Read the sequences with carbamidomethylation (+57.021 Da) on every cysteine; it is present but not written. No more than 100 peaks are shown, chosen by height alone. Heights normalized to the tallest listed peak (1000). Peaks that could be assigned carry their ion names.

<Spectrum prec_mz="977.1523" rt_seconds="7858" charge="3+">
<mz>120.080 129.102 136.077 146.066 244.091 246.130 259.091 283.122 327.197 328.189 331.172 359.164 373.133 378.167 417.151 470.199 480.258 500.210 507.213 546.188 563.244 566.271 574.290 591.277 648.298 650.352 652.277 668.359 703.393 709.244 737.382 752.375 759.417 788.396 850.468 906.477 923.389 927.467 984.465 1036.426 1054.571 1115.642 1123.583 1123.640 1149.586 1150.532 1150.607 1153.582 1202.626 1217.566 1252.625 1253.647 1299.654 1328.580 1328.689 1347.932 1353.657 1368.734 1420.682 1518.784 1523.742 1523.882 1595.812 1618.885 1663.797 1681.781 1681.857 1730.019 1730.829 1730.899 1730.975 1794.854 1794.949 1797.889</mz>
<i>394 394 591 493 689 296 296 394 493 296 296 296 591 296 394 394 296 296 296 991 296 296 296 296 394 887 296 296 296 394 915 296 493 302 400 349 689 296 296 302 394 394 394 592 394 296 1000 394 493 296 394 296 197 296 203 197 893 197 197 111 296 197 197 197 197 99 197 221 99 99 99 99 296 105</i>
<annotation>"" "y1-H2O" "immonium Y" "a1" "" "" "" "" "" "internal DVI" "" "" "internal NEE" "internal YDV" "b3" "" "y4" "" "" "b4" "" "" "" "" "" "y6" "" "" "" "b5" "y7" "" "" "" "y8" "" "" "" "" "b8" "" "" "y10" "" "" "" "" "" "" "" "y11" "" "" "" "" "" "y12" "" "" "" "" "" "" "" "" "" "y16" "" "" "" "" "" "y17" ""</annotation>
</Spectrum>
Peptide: (ac)-MNEEYDVIVLGTGLTECILSGIM(ox)SVK
Certainty: 99%
Other candidates: none close
PTMs: acetylation on the N-terminus and oxidation on M23
Molecular formula: C126H209N29O44S3
Calculated monoisotopic mass: 2928.4170 Da
Explained intensity: 35%
Residues whose order the peaks leave open: M1-E3, D6-I8, G11-L14, C17-I18, G21-I22, M23-K26

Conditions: organism=Cyprinus carpio. Recorded for this sample: material: skin mucus; treatment: Ichthyophthirius multifiliis exposure by cohabitation; time: 1 day post-exposure; group: exposed 1 day. Proteolytic enzyme: trypsin. Note that the instrument was TripleTOF 5600.